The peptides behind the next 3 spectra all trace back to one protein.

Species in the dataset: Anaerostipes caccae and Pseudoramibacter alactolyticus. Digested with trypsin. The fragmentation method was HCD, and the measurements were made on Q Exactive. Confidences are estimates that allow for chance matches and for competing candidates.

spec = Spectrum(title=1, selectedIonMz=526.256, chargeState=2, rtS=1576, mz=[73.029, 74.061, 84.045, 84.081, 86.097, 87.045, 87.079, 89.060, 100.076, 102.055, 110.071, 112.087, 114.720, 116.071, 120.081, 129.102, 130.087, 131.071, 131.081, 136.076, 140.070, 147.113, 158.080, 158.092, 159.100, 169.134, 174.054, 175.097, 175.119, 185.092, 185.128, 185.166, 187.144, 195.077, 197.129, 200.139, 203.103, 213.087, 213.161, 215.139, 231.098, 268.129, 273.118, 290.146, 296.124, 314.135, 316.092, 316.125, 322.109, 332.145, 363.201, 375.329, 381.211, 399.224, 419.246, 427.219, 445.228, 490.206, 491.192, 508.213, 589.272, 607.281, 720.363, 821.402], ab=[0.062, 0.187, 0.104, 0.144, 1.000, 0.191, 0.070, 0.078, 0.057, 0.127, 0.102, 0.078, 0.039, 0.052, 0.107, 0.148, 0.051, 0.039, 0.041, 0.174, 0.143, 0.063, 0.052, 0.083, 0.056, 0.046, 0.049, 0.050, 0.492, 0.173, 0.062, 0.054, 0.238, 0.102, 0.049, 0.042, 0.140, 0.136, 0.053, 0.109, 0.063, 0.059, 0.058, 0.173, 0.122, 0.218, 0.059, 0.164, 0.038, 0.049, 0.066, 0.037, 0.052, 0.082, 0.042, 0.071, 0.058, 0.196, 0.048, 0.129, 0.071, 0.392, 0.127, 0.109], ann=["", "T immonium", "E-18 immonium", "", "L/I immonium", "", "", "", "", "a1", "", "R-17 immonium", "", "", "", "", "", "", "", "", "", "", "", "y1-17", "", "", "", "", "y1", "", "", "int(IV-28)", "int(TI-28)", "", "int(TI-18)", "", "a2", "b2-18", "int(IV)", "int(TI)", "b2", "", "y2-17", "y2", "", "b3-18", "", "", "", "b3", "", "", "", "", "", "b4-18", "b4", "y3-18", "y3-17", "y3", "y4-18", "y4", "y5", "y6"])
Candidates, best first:
* ETTIVW(+31.99)DR | 0.90

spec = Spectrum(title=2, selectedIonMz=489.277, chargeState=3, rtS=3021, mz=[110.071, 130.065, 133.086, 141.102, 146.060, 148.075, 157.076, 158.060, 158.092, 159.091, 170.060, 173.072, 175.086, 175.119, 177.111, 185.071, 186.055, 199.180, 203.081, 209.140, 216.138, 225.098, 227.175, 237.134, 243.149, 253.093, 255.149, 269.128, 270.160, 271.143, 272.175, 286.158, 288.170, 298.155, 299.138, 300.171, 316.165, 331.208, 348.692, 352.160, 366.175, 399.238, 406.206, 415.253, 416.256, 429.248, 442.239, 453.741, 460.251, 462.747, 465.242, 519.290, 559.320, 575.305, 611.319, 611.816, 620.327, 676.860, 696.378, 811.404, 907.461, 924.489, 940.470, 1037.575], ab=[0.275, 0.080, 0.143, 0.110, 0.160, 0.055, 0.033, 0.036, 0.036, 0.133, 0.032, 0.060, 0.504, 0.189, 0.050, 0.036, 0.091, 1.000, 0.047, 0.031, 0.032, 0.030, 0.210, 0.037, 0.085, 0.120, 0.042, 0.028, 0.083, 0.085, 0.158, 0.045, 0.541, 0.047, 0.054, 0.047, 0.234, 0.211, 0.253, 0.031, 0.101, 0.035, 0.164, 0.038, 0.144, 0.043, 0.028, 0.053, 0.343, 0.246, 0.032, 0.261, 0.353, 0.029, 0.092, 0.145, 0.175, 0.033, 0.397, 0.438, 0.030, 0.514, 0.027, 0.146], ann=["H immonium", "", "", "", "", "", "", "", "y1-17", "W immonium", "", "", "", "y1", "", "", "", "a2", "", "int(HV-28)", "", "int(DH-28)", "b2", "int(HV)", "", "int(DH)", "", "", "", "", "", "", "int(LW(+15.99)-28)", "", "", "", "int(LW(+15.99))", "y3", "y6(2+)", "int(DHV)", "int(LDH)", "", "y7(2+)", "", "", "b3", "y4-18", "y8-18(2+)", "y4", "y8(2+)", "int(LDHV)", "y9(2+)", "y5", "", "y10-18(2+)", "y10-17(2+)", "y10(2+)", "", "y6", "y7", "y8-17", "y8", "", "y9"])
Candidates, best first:
* LLW(+15.99)ILDHVEGVR | 0.90

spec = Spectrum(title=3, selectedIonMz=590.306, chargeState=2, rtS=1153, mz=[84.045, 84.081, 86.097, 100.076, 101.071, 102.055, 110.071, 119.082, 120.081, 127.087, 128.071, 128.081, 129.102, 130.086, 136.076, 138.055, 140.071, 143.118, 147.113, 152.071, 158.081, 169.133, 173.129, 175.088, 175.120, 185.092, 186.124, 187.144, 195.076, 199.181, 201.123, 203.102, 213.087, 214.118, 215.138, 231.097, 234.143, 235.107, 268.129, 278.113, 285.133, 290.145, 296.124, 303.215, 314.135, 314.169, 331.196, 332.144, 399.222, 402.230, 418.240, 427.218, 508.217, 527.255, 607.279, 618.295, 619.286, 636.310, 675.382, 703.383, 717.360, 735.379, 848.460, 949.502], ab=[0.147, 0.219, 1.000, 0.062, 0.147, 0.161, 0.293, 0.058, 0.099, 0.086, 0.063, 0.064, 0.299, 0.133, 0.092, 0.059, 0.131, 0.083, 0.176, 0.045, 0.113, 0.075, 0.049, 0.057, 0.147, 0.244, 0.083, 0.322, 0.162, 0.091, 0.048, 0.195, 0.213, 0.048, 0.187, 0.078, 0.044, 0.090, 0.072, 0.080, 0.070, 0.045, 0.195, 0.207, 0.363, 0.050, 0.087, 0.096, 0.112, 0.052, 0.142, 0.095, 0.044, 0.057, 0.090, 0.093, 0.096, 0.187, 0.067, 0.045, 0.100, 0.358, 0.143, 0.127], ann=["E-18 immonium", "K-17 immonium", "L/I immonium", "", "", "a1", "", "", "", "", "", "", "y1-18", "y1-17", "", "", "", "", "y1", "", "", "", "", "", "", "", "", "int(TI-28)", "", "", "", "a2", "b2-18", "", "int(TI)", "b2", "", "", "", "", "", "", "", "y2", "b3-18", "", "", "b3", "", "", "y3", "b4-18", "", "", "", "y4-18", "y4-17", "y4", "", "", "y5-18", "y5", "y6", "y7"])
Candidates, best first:
* ETTIVW(+31.99)DRK | 0.90

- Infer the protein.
  Glycerol kinase (glpK, E6MJW5, Pseudoramibacter alactolyticus).

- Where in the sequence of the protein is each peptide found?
  ETTIVWDR (83-90), ETTIVWDRK (83-91), LLWILDHVEGVR (141-152).

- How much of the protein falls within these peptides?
  Residues covered: 21; residues in the protein: 502; coverage: 4%.